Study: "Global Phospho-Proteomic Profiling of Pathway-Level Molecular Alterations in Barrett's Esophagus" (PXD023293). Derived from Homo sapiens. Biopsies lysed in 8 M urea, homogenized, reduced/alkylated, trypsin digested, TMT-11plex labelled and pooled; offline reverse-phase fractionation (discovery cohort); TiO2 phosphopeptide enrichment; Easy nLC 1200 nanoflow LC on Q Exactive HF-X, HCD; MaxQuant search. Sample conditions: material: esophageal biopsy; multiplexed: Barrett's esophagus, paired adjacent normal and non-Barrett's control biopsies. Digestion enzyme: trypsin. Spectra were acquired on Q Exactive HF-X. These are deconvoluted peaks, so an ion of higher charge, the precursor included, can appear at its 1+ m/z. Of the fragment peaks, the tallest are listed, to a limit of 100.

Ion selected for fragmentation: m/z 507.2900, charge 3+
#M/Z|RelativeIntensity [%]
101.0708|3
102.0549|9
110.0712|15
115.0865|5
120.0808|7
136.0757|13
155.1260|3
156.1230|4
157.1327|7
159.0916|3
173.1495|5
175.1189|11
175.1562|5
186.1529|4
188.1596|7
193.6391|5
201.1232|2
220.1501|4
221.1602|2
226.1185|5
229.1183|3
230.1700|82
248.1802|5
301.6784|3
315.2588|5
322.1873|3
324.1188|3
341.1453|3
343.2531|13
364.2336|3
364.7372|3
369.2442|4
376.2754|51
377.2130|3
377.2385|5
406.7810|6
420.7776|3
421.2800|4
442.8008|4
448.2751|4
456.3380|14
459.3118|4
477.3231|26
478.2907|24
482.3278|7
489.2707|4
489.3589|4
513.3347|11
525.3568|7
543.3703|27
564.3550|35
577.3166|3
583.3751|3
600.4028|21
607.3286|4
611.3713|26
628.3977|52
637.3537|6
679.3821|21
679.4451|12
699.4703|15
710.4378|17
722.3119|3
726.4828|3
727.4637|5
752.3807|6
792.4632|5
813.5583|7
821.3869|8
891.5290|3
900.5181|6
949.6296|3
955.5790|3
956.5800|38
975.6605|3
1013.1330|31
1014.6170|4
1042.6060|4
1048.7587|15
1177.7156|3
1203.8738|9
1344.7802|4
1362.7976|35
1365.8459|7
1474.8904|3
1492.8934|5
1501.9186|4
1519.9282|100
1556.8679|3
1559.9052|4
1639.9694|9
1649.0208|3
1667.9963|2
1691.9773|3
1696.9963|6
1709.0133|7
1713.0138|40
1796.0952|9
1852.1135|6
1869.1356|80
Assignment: [+229.1629]-LISPQDC[+57.0215]TK[+229.1629]
Estimated probability: 0.90
Other possibilities: n/a
Formula: C60[13C]8H116N14[15N]2O20S; Precursor error: +0.0 ppm; From protein: Kallikrein-7 (KLK7, P49862); Location: 170-178; Species: Homo sapiens; Neutral mass: 1518.848 Da; Residues the ladder does not order: P4-Q5
Assignments: immonium Q (101.0708), whole tag (230.1700), a(1) (315.2588), b(1) (343.2531), y(1) (376.2754), b(2) (456.3380), y(2)-H2O (459.3118), y(2) (477.3231), b(3)-H2O (525.3568), b(3) (543.3703), y(3) (637.3537), y(4) (752.3807)